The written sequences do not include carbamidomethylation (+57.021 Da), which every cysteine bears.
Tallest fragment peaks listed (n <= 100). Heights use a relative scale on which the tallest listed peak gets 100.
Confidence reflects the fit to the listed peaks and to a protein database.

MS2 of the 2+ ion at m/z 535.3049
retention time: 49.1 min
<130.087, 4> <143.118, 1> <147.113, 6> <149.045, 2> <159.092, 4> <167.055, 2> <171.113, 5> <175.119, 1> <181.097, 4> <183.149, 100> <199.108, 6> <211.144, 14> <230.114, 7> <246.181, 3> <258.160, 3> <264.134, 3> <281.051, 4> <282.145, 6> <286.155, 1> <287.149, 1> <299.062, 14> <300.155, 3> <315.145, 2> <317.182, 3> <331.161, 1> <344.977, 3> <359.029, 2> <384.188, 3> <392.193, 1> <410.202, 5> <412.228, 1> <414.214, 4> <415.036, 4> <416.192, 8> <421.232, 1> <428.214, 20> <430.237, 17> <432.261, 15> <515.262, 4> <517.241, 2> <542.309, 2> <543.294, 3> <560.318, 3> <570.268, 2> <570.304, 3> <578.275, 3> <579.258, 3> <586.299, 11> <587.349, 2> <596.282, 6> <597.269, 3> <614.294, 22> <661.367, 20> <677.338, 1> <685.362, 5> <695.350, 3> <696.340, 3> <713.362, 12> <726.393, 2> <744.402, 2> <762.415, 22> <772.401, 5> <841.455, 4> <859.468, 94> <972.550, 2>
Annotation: y1 +K (147.11); y2 +V (246.18); y3 +W (432.26); y4 +Q (560.32); y5 +T (661.37); y6 +T (762.42); y7 +P (859.47); y7^2+ (430.24); y8 +I (972.55); b2 +PI (211.14); y1-NH3 (130.09); y4-H2O (542.31); y4-NH3 (543.29); y6-H2O (744.40); y7-H2O (841.46); y7-H2O^2+ (421.23); a2 (183.15); PT-CO internal (171.11); PT-H2O internal (181.10); PT internal (199.11); TQ internal (230.11); WV-CO internal (258.16); PTT-H2O internal (282.15); WV internal (286.16); QW-CO internal (287.15); PTT internal (300.16); QW internal (315.15); TTQ internal (331.16); QWV internal (414.21); TQW internal (416.19); PTTQ internal (428.21); TQWV internal (515.26); TTQW internal (517.24); PTTQW internal (614.29); PTTQWV internal (713.36); imm. W (159.09)
Match: PIPTTQWVK (firm)
Mods: none
Chemical formula: C51H80N12O13
Theoretical neutral mass: 1068.5968 Da
Backbone bonds with an ion: 8 of 8
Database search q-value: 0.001
From protein: Titin (Ttn, A2ASS6)
Residues: 24360-24368
Taxon: Mus musculus
Neutral mass: 1068.595 Da

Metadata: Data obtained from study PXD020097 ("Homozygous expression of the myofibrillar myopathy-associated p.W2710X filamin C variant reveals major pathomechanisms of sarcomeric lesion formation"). The specimen is from Mus musculus. Recorded for this sample: material: soleus muscle fiber sarcoplasm, laser-microdissected; extract: tryptic digest. Digestion was done with trypsin. MS/MS acquired on Q Exactive.